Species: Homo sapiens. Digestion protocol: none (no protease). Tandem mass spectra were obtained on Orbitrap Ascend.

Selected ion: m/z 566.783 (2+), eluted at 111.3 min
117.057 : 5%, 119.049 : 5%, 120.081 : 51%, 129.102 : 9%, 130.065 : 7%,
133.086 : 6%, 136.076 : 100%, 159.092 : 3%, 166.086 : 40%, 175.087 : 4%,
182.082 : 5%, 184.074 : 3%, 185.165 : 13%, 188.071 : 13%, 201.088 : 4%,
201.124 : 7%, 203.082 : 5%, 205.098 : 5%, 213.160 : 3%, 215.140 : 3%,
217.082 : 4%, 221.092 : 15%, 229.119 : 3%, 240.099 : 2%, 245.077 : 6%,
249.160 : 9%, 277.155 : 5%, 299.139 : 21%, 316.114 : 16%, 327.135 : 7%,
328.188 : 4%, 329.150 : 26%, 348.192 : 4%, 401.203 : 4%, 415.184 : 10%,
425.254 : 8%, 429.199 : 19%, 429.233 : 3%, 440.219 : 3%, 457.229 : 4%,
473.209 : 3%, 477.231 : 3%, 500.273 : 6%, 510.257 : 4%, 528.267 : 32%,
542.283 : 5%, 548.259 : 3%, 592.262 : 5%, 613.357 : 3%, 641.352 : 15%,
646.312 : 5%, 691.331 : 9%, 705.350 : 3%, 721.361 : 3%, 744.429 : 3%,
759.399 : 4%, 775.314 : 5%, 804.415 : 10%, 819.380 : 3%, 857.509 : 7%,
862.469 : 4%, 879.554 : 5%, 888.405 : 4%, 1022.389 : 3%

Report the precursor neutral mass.
1131.551 Da, found by subtracting 1.00728 from the m/z and multiplying the difference by 2.

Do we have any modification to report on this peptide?
No reportable modification.

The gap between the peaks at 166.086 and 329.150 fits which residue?
The observed gap, 163.064, agrees with the residue mass of tyrosine (Y), 163.063.

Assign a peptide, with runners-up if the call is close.
IVDEAIYYF
Reliability: 99%

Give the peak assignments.
* 120.08 = imm F
* 136.08 = imm Y
* 166.09 = y1
* 185.17 = a2
* 201.09 = internal EA
* 213.16 = b2
* 217.08 = internal DE-28
* 245.08 = internal DE
* 249.16 = internal IY-28
* 277.16 = internal IY
* 299.14 = internal YY-28
* 316.11 = internal DEA
* 327.14 = internal YY
* 328.19 = b3
* 329.15 = y2
* 348.19 = internal AIY
* 415.18 = internal VDEA
* 429.20 = internal DEAI
* 429.23 = a4
* 440.22 = internal IYY
* 457.23 = b4
* 500.27 = a5
* 510.26 = b5-18
* 528.27 = b5
* 613.36 = a6
* 641.35 = b6
* 804.42 = b7

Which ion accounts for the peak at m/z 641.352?
m/z 641.352 = b6; the first 6 residues (IVDEAI), charge 1+.

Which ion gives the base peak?
m/z 136.076 represents imm Y, namely the immonium ion of tyrosine.

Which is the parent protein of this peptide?
Actin-related protein 2/3 complex subunit 3 (ARPC3, O15145), residues 41 to 49.